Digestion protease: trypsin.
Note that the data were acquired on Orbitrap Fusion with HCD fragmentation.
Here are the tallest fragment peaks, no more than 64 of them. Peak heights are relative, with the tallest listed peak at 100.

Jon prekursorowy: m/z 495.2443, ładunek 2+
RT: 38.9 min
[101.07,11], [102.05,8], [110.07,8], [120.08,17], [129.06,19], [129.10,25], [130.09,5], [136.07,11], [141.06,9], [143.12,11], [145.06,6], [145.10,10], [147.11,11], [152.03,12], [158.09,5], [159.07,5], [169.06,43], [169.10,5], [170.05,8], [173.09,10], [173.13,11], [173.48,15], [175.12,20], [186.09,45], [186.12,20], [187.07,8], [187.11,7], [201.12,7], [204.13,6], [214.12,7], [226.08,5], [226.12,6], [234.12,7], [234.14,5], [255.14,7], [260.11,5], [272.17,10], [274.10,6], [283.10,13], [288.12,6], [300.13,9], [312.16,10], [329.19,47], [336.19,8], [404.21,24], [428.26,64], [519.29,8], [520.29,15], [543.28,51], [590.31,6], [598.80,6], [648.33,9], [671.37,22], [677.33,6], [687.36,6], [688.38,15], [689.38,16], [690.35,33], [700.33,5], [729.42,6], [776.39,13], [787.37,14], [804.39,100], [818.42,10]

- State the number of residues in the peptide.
  9 residues.

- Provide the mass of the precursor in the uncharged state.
  Computed: 988.474 Da. Method: (m/z − 1.00728) × 2.

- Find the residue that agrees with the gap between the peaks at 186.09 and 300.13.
  The gap amounts to 114.04; the matching residue is asparagine (N) at residue mass 114.04.

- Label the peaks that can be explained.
  y1	175.12
y2	272.17
y3	329.19
y4	428.26
y5	543.28
y6	690.35
y7	804.39
b2	186.09
b3	300.13
y2-NH3	255.14
y3-NH3	312.16
y7-NH3	787.37
b2-NH3	169.06
b3-NH3	283.10
a2	158.09
Q immonium	101.07
F immonium	120.08

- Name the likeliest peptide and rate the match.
  1. GQNFDVGPR [99%]

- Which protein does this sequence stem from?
  Mitogen-activated protein kinase (ROHU_029310, A0A498M6P1), residues 47 to 55; the same sequence is also encoded elsewhere (other genes: 1).

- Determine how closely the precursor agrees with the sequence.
  The expected m/z is 495.2436, making the error +1.4 ppm.